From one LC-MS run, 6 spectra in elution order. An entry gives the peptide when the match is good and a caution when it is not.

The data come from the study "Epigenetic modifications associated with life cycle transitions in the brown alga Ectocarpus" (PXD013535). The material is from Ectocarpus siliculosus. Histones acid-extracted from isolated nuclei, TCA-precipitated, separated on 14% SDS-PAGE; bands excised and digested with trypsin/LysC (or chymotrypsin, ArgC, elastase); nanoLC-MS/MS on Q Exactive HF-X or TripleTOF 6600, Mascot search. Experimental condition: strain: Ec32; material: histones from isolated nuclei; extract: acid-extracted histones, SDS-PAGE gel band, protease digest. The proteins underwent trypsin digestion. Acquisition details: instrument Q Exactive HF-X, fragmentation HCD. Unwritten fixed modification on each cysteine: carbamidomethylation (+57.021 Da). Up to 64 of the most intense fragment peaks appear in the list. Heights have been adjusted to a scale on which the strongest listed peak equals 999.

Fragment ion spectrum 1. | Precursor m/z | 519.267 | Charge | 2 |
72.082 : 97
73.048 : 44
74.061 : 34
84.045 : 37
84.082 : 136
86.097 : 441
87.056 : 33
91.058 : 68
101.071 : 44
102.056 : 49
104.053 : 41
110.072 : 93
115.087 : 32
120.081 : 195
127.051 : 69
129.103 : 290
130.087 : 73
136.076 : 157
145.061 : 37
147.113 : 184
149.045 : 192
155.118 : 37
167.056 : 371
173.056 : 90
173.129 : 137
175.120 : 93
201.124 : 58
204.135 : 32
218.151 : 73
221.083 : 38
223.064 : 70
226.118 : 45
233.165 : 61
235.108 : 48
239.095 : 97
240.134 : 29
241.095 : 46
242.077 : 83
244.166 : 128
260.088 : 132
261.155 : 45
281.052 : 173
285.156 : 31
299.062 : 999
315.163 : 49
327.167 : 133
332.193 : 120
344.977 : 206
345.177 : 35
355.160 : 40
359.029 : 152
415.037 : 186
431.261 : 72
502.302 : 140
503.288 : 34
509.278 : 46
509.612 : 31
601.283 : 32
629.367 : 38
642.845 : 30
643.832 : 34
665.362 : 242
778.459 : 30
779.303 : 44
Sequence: unassigned

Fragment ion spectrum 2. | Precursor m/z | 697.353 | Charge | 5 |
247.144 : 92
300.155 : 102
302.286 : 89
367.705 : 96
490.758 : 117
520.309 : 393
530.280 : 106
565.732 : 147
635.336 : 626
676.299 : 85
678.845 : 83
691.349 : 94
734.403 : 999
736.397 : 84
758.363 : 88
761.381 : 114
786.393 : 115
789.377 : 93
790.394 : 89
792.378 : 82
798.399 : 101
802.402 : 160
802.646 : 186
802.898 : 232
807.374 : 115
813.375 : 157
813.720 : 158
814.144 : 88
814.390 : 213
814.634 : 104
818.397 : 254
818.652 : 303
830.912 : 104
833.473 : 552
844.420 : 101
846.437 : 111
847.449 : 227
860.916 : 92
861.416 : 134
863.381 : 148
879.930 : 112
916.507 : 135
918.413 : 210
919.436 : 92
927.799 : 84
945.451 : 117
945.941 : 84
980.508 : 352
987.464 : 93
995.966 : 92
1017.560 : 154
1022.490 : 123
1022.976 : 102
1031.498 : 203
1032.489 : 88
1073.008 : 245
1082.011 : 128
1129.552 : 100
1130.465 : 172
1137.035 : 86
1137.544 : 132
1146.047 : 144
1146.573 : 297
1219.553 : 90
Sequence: VINDNFGIKEALM[Oxidation]TTVHAMTATQM[Oxidation]VVDGTSKK, probability 75%; VINDNFGIKEALMTTVHAM[Oxidation]TATQM[Oxidation]VVDGTSKK, probability 15%; none of these, probability 10%
Too few site-determining ions to place the modification firmly.
Matched peaks for the leading candidate: [(520.309, "y5"), (635.336, "y6"), (734.403, "y7"), (367.705, "y7(2+)"), (833.473, "y8"), (980.508, "y9"), (490.758, "y9(2+)"), (691.349, "y13(2+)"), (860.916, "y16(2+)"), (761.381, "y21(3+)"), (916.507, "y9-64"), (861.416, "y16(2+) isotope")]

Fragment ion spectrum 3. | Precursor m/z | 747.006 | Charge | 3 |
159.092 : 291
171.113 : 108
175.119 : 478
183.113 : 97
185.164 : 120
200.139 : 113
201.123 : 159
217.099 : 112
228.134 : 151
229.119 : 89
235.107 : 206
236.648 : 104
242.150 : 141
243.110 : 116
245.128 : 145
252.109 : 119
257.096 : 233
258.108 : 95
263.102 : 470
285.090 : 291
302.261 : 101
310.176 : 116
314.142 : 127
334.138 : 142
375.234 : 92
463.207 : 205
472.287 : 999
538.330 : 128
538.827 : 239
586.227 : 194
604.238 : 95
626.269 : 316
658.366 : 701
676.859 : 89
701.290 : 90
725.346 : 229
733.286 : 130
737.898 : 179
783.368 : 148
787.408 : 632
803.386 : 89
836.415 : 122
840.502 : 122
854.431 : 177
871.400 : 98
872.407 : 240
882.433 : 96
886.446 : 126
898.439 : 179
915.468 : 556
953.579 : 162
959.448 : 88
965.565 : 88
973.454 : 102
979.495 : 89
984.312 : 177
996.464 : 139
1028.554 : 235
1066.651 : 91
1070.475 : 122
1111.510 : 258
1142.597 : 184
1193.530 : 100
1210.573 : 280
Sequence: FDASDEDGM[Oxidation]INLQEWPTVR, probability 99%
Matched peaks: [(175.119, "y1"), (375.234, "y3"), (472.287, "y4"), (236.648, "y4(2+)"), (658.366, "y5"), (787.408, "y6"), (915.468, "y7"), (1028.554, "y8"), (1142.597, "y9"), (263.102, "b2"), (334.138, "b3"), (228.134, "y4-17(2+)"), (898.439, "y7-17"), (235.107, "a2"), (183.113, "internal TV-18"), (201.123, "internal TV"), (242.150, "internal LQ"), (258.108, "internal QE"), (159.092, "imm(W)")]

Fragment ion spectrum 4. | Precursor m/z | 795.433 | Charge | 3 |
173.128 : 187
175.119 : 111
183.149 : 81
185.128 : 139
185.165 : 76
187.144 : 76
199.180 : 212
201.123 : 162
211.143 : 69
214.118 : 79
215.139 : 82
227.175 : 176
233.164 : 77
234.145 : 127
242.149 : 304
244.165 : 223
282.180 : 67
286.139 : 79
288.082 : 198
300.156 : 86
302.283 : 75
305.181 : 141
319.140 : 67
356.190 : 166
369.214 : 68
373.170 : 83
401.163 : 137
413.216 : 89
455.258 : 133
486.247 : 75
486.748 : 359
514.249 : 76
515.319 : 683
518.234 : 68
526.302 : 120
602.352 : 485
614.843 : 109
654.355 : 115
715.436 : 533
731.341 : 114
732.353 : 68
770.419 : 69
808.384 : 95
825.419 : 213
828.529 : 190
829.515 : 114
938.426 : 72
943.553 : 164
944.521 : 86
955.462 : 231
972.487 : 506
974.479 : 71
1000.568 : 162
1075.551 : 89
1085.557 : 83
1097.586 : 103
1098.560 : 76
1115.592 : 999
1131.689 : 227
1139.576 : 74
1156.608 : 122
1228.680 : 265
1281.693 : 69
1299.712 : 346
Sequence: LQNVAQGNFIALNGDILSPLASK with an M+1 precursor, probability 90%
Matched peaks: [(234.145, "y2"), (305.181, "y3"), (515.319, "y5"), (602.352, "y6"), (715.436, "y7"), (828.529, "y8"), (943.553, "y9"), (1000.568, "y10"), (242.149, "b2"), (356.190, "b3"), (455.258, "b4"), (526.302, "b5"), (654.355, "b6"), (825.419, "b8"), (972.487, "b9"), (1085.557, "b10"), (1156.608, "b11"), (201.123, "y4-17(2+)"), (1097.586, "y11-17"), (1281.693, "y13-17"), (808.384, "b8-17"), (955.462, "b9-17"), (1139.576, "b11-17"), (183.149, "internal PL-28"), (185.128, "internal IA"), (199.180, "internal IL-28"), (211.143, "internal PL"), (214.118, "internal NV"), (227.175, "internal IL"), (282.180, "internal PLA"), (286.139, "internal GDI"), (319.140, "internal GNF"), (369.214, "internal SPLA"), (413.216, "internal QNVA")]

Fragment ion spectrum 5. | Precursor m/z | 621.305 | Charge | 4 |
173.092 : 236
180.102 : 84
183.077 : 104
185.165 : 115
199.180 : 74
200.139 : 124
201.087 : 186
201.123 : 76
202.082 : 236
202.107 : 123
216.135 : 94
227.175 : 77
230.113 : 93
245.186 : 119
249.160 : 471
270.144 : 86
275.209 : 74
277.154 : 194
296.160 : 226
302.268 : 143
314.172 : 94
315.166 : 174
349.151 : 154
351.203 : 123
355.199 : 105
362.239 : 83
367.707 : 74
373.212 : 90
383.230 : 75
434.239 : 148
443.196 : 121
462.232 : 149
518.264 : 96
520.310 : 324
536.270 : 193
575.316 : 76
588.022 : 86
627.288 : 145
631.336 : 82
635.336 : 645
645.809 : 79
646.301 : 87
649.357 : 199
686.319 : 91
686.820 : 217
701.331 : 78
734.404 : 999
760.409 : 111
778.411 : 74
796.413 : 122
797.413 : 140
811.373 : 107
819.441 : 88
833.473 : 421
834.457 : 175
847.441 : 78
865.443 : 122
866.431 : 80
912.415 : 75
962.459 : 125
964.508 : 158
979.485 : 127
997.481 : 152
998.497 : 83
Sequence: EALM[Oxidation]TTVHAM[Oxidation]TATQMVVDGTSKK, probability 85%; none of these, probability 15%
Matched peaks: [(275.209, "y2"), (362.239, "y3"), (520.310, "y5"), (635.336, "y6"), (734.404, "y7"), (367.707, "y7(2+)"), (833.473, "y8"), (964.508, "y9"), (201.087, "b2"), (314.172, "b3"), (183.077, "b2-18"), (296.160, "b3-18"), (443.196, "b4-18"), (686.820, "b13-18(2+)"), (173.092, "a2")]

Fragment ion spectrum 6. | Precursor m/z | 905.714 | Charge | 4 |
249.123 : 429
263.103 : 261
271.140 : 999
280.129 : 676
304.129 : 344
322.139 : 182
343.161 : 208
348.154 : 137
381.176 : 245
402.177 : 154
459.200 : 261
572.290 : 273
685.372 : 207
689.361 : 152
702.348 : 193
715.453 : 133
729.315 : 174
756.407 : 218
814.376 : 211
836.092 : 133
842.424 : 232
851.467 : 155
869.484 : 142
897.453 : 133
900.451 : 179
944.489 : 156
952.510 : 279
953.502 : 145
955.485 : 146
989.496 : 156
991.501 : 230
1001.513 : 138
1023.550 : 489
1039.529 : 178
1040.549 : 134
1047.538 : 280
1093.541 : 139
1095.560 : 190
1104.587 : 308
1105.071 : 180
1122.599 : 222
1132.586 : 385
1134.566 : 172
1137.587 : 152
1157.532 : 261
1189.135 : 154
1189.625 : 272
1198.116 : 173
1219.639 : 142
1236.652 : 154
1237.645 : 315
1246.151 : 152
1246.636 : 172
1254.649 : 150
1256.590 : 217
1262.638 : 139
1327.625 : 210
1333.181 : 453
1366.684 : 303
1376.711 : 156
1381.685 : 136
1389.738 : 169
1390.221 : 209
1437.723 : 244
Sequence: AAQMGILALMVHEELNNKPYVINDLLGAGYTFN, probability 90%
Matched peaks: [(280.129, "y2"), (381.176, "y3"), (729.315, "y7"), (955.485, "y9"), (271.140, "b3"), (402.177, "b4"), (459.200, "b5"), (572.290, "b6"), (685.372, "b7"), (756.407, "b8"), (869.484, "b9"), (1236.652, "b12"), (1333.181, "b24(2+)"), (1389.738, "b25(2+)"), (263.103, "y2-17"), (851.467, "b9-18"), (1219.639, "b12-17"), (1437.723, "b26-17(2+)"), (304.129, "internal GYT-18"), (322.139, "internal GYT"), (343.161, "internal IND"), (702.348, "internal PYVIND")]
Apparently also in the isolation window: FGVAAEDVATTAYEIVR, 2+, precursor 906.46. Ions: y8 952.510, y9 1023.550, y11 1237.645, y12 1366.684